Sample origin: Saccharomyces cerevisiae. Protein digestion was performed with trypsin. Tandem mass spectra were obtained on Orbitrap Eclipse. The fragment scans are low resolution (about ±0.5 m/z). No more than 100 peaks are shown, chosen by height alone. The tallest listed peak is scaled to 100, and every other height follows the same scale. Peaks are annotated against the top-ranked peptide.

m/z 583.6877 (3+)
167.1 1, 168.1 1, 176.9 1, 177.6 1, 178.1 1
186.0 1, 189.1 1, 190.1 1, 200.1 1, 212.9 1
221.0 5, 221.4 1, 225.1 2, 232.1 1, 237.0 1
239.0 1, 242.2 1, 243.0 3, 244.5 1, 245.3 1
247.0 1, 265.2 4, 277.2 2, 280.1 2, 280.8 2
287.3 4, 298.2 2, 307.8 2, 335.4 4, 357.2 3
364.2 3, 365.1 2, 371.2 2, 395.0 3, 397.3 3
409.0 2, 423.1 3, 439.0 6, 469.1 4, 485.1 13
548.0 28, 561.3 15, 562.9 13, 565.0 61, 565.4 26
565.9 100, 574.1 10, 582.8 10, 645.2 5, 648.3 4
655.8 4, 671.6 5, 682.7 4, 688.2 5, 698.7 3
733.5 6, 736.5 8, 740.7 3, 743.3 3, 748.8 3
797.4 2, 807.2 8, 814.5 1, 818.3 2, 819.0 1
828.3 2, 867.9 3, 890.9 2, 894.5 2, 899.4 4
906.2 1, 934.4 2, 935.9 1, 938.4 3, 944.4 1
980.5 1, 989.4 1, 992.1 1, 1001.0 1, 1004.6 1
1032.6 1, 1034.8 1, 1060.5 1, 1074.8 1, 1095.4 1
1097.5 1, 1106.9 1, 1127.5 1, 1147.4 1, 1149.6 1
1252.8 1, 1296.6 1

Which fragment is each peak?
548.0 -> y9^2 | 733.5 -> y13^2 | 371.2 -> b4 | 574.1 -> b11^2 | 565.4 -> b11-18^2

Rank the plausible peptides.
1. LVASKVGHLELLRGTR [98%]

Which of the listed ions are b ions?
b4 and b11.

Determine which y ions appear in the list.
y9 and y13.

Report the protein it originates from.
Uncharacterized protein YLR363W-A (YLR363W-A, Q3E747), residues 59 to 74.

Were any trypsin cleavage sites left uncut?
Uncut after K5 and R13; total 2.